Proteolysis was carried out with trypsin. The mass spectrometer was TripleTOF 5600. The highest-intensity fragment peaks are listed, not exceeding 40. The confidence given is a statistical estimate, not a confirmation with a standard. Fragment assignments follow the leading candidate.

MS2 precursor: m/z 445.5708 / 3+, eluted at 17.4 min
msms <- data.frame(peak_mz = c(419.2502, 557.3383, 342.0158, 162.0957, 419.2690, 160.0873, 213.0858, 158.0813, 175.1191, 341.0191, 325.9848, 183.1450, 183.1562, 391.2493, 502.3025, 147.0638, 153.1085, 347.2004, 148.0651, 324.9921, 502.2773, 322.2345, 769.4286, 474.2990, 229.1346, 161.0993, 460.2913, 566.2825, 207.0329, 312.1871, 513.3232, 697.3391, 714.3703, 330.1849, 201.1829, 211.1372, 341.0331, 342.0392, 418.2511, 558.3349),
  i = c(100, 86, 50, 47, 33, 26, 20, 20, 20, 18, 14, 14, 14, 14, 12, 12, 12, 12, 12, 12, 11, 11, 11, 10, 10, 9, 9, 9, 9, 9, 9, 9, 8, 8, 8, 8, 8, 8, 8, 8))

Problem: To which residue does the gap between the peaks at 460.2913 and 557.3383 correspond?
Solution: The step is 97.0470; proline (P) has residue mass 97.0528 and matches it.

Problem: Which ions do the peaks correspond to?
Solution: y1 +R = 175.1191 | y3 +TA = 347.2004 | y4 +I = 460.2913 | y5 +P = 557.3383 | y7 +PD = 769.4286 | b1 +[+304.2054]-N = 419.2502 | b2 +M[+15.9949] = 566.2825 | b4-CH4SO = 714.3703

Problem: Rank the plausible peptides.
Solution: [+304.2054]-NM[+15.9949]PDPITAR
Chance of being right: 0.99

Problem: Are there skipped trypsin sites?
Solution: Zero missed sites.

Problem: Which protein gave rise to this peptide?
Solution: RB binding protein 9, serine hydrolase (RBBP9, A0ABI7VWF2), residues 43 to 51.